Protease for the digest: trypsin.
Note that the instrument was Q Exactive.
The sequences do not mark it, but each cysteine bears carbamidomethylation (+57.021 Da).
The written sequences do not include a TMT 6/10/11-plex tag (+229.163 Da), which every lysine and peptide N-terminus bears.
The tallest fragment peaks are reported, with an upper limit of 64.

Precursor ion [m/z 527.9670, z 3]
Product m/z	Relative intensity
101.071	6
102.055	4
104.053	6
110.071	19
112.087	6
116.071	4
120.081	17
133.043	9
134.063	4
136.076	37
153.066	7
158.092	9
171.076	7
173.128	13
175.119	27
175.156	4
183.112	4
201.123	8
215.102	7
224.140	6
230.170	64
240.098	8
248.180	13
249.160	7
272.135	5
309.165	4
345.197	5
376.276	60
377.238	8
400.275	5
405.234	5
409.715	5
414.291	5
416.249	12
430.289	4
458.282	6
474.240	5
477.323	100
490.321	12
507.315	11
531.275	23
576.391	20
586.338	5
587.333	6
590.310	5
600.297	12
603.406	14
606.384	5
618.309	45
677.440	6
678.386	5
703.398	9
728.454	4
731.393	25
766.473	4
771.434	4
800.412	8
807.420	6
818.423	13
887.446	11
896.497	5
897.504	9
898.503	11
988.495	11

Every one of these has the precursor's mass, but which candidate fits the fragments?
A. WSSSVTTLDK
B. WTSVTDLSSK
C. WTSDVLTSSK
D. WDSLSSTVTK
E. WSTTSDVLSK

Answer: D

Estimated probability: 99%
Matched peaks: internal-SL-CO = 173.128, internal-SL-H2O = 183.112, internal-SL = 201.123, tag ion = 230.170, y1+ = 376.276, b1+ = 416.249, y2+ = 477.323, b2+ = 531.275, y3+ = 576.391, a3+ = 590.310, b3-H2O+ = 600.297, b3+ = 618.309, y4+ = 677.440, a4+ = 703.398, b4+ = 731.393, b5-H2O+ = 800.412, b5+ = 818.423, b6-H2O+ = 887.446, b7-H2O+ = 988.495